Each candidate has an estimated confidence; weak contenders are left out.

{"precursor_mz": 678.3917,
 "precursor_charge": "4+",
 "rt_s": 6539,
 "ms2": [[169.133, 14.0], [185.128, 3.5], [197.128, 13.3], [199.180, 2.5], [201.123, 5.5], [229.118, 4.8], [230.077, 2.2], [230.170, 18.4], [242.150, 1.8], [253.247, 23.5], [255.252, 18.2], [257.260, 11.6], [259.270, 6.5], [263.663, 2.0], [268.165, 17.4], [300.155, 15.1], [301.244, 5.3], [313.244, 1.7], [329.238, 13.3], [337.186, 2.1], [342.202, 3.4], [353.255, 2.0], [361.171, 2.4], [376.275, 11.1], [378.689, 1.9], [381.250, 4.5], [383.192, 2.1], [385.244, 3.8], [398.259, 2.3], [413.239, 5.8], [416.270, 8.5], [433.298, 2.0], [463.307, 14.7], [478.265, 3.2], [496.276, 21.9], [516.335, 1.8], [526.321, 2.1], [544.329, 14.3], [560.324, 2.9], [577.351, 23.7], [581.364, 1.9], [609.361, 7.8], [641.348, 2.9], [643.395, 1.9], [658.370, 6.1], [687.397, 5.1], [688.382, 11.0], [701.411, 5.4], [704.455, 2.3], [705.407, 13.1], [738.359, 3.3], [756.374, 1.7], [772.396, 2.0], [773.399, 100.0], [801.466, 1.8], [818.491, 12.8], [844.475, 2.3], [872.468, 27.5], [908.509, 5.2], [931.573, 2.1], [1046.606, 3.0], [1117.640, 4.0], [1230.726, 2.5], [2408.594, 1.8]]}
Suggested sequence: [TMT6plex]-VSQNDVPVALDILADILQNSK[TMT6plex] (confidence 99%)
PTMs: a TMT 6/10/11-plex tag on the N-terminus and a TMT 6/10/11-plex tag on K21
Cleavages seen: 15 of 20
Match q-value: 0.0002
From protein: mitochondrial processing peptidase (KIW84_034697, A0A9D4Y4M4)
Residues: 186-206
Organism: Pisum sativum
Observed mass: 2709.538 Da
Ions assigned: 169.133 internal-VP-CO, 185.128 internal-AL, 197.128 internal-VP, 201.123 internal-LD-CO, 229.118 internal-LD, 230.077 internal-ND, 230.170 cleaved tag, 242.150 internal-LQ, 268.165 internal-PVA, 300.155 internal-ALD, 301.244 a1+, 329.238 b1+, 342.202 internal-LDI, 376.275 y1+, 381.250 internal-PVAL, 398.259 b2-H2O+, 413.239 internal-ALDI, 416.270 b2+, 463.307 y2+, 496.276 internal-PVALD, 516.335 a3+, 526.321 b3-H2O+, 544.329 b3+, 560.324 y3-NH3+, 577.351 y3+, 609.361 internal-PVALDI, 641.348 b4-NH3+, 658.370 b4+, 687.397 y4-H2O+, 688.382 y4-NH3+, 705.407 y4+, 756.374 b5-NH3+, 773.399 b5+, 801.466 y5-NH3+, 818.491 y5+, 844.475 a6+, 872.468 b6+, 931.573 y6+, 1046.606 y7+, 1117.640 y8+, 1230.726 y9+

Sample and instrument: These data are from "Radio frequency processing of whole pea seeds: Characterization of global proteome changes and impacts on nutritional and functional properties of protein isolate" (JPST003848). Organism(s): Lathyrus oleraceus subsp. oleraceus. Sample conditions: material: seed protein isolate. Peptides were produced with trypsin as the protease. The mass spectrometer used for acquisition was Q Exactive.